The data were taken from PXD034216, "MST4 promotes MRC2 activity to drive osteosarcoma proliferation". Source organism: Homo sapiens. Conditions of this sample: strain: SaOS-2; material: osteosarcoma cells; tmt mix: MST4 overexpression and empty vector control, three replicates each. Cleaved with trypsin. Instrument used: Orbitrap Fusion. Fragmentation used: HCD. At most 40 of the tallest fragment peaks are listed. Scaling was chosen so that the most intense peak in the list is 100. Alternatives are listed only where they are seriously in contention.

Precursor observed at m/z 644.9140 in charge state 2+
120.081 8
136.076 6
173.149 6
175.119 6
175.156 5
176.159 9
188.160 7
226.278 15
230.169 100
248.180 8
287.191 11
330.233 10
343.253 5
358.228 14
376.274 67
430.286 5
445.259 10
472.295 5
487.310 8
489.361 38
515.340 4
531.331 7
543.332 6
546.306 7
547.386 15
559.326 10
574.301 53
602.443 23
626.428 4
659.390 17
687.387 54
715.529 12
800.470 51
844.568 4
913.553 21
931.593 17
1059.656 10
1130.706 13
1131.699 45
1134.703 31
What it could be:
  [+229.1629]-GASEILLK[+229.1629] (prob. 0.50)
  [+229.1629]-GASEIILK[+229.1629] (prob. 0.50)
These differ only by I and L, which have the same mass.
Observed mass: 1287.813 Da
Identified fragments (top candidate):
120.081 8 n/a
136.076 6 n/a
173.149 6 n/a
175.119 6 n/a
175.156 5 n/a
176.159 9 n/a
188.160 7 n/a
226.278 15 n/a
230.169 100 whole tag
248.180 8 n/a
287.191 11 b1
330.233 10 a2
343.253 5 n/a
358.228 14 b2
376.274 67 y1
430.286 5 n/a
445.259 10 b3
472.295 5 n/a
487.310 8 n/a
489.361 38 y2
515.340 4 n/a
531.331 7 n/a
543.332 6 n/a
546.306 7 a4
547.386 15 n/a
559.326 10 n/a
574.301 53 b4
602.443 23 y3
626.428 4 n/a
659.390 17 a5
687.387 54 b5
715.529 12 y4
800.470 51 b6
844.568 4 y5
913.553 21 b7
931.593 17 y6
1059.656 10 n/a
1130.706 13 n/a
1131.699 45 n/a
1134.703 31 n/a